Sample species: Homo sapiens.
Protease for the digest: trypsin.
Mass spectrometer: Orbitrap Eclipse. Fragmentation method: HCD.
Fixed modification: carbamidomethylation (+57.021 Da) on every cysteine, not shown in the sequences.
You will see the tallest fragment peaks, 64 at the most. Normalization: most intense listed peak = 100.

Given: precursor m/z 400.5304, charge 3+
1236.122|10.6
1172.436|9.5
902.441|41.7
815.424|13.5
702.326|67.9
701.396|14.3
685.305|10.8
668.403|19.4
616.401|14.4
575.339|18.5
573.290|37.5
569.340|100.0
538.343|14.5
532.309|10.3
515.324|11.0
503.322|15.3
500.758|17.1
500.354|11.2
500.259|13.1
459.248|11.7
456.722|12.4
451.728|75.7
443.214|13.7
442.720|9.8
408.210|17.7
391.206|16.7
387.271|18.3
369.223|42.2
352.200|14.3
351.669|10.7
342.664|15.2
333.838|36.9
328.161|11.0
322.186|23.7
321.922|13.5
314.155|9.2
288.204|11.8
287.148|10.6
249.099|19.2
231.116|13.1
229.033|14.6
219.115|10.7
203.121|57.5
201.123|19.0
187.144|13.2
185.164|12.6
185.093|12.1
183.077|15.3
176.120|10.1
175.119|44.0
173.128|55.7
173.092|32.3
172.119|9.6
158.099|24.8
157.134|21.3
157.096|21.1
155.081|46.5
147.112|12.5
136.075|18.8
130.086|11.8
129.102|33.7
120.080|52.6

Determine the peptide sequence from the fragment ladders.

Precursor at m/z 400.5304 and 3+, hence neutral mass 1198.569 Da.

We read the y series from the C-terminus, starting from water plus a proton (19.018):
y1 175.119: +156.101 = R
y2 322.186: +147.067 = F
y3 459.248: +137.062 = H
y4 573.290: +114.042 = N
y5 702.326: +129.036 = E
y6 815.424: +113.098 = L/I
y7 902.441: +87.017 = S
MH+ exceeds the last y ion by 297.14, corresponding to an unresolved gap

Sequence with mass gaps: [gap 297.14]SLENHFR. Read L as L or I.

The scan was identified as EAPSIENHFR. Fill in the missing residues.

EAP accounts for the 297.14 gap (calc. 297.132).
The whole peptide comes to 1198.573 Da, against 1198.569 measured.

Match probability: 99%
Labelled peaks: 451.728 y7²⁺, 702.326 y5, 120.080 immonium F, 175.119 y1, 902.441 y7, 573.290 y4, 333.838 y8³⁺, 173.092 a2, 322.186 y2, 408.210 y6²⁺, 183.077 b2-H2O, 342.664 y5-H2O²⁺, 443.214 y7-NH3²⁺, 815.424 y6, 500.259 y8²⁺, 459.248 y3, 685.305 y5-NH3, 351.669 y5²⁺, 287.148 y4²⁺, 442.720 y7-H2O²⁺